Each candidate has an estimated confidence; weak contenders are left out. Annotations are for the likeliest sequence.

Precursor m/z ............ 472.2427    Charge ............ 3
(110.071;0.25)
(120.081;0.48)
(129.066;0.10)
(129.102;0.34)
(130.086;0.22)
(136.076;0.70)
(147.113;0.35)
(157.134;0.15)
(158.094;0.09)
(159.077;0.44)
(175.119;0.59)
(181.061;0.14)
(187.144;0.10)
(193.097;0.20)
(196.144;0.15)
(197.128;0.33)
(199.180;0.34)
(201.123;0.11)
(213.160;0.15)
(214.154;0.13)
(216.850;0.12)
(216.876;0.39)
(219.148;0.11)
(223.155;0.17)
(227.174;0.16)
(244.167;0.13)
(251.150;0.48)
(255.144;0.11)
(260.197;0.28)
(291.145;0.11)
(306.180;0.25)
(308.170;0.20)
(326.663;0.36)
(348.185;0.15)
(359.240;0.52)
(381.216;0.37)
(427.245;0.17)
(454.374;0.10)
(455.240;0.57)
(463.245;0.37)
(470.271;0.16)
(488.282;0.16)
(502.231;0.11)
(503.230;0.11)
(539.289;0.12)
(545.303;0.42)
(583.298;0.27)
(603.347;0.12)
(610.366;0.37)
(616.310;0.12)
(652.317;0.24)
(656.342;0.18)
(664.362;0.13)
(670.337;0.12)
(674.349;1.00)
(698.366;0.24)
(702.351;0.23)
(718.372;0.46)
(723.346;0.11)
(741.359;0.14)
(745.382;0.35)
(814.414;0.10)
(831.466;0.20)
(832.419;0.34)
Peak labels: y1 +R 175.119, y3 +AL 359.240, y4 +E 488.282, y5 +E[+57.0215] 674.349, y6 +A 745.382, y7 +S 832.419, b2 +HL 251.150, b3 +G 308.170, b4 +F 455.240, b5 +Q 583.298, b6 +S 670.337, b7 +A 741.359, y1-NH3 158.094, y4-H2O 470.271, y5-H2O 656.342, y7-H2O 814.414, b6-H2O 652.317, b6-H2O²⁺ 326.663, a2 223.155, a4 427.245, SA internal 159.077, immonium H 110.071, immonium F 120.081
Assignment: HLGFQSAE[+57.0215]EALR (about even); HLGFQSAEE[+57.0215]ALR (less likely)
The site of the modification is ambiguous.
Measured neutral mass: 1413.706 Da

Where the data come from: Organism(s): Homo sapiens. Proteolysis: trypsin. Peptides were fragmented with HCD and the spectra were recorded on Q Exactive.